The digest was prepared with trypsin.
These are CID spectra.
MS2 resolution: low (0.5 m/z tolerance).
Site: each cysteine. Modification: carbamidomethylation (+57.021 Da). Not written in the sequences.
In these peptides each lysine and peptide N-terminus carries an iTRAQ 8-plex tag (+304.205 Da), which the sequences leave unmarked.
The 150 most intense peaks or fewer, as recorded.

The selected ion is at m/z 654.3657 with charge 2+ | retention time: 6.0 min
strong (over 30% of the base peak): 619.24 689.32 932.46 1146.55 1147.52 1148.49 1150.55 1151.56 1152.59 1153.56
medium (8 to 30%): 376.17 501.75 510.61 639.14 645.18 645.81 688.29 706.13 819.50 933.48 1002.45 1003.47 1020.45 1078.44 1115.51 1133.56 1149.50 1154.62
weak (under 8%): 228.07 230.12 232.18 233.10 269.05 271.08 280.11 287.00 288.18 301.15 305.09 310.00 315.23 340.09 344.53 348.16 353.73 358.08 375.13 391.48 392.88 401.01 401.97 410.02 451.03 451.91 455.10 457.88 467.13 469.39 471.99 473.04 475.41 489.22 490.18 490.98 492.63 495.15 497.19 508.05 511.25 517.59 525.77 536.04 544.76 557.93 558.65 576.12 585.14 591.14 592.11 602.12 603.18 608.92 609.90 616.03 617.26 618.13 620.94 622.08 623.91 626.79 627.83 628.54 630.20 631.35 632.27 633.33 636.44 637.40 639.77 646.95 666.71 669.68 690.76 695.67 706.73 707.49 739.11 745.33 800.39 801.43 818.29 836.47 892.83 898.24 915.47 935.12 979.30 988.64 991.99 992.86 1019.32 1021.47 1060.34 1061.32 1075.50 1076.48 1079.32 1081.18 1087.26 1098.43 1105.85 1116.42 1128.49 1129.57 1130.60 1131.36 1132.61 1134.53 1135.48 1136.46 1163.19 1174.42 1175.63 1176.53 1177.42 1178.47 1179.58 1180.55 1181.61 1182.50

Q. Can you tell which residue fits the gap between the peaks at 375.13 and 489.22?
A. The distance between the peaks is 114.09, which fits the residue mass of asparagine (N), 114.04.

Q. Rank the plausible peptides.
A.
1. ANESLNSLR: 99%

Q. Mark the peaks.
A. 375.13 = y3; 489.22 = y4; 689.32 = y6; 818.29 = y7; 932.46 = y8; 376.17 = b1; 490.18 = b2; 619.24 = b3; 819.50 = b5; 1020.45 = b7; 1133.56 = b8; 271.08 = y2-NH3; 800.39 = y7-H2O; 688.29 = b4-H2O; 1002.45 = b7-H2O; 1115.51 = b8-H2O; 348.16 = a1; 645.18 = prec-H2O^2; 490.98 = b2 M+1; 1021.47 = b7 M+1; 1116.42 = b8-H2O M+1; 1134.53 = b8 M+1

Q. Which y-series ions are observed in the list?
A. y3, y4, y6, y7 and y8.